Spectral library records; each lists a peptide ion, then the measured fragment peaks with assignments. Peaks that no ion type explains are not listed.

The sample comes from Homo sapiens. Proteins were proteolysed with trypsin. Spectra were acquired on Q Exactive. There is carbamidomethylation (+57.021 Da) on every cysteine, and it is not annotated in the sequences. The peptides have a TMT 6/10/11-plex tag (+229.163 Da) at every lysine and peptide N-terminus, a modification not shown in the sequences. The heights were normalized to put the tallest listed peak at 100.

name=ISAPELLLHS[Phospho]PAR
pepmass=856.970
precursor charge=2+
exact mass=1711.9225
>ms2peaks
110.071=17% "H immonium"
112.087=3% "R-17 immonium"
158.092=3% "y1-17"
175.118=22% "y1"
230.170=100% "intact tag"
315.259=17% "a1"
326.182=4% "y3-17"
340.185=5% "int(PEL)"
343.208=15% "y3"
343.253=24% "b1"
412.229=7% "y4-98"
430.284=20% "b2"
453.269=4% "int(PELL)"
473.327=22% "a3"
501.322=14% "b3"
549.287=5% "y5-98"
727.416=14% "b5"
840.500=10% "b6"
953.583=5% "b7"
1114.635=8% "y10-98"
1272.708=8% "y12-98"
1273.707=12% "y12-98 M+1"
$$$$
Certainty: very high, 99%

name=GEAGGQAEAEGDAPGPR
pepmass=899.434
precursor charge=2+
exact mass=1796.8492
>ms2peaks
158.092=6% "y1-17"
175.118=13% "y1"
186.087=4% "int(GQ)"
230.170=30% "intact tag"
255.144=19% "y2-17"
287.191=14% "b1"
312.165=11% "y3-17"
388.238=13% "a2"
409.218=27% "y4-17"
416.232=22% "b2"
426.246=19% "y4"
459.274=6% "a3"
480.258=7% "y5-17"
487.270=7% "b3"
497.281=100% "y5"
544.291=7% "b4"
601.313=8% "b5"
669.331=7% "y7"
701.377=9% "a6"
729.371=20% "b6"
800.406=9% "b7"
869.407=8% "y9"
901.460=6% "a8"
929.454=21% "b8"
1000.489=8% "b9"
1129.531=9% "b10"
1301.574=18% "b12"
$$$$
Certainty: very high, 99%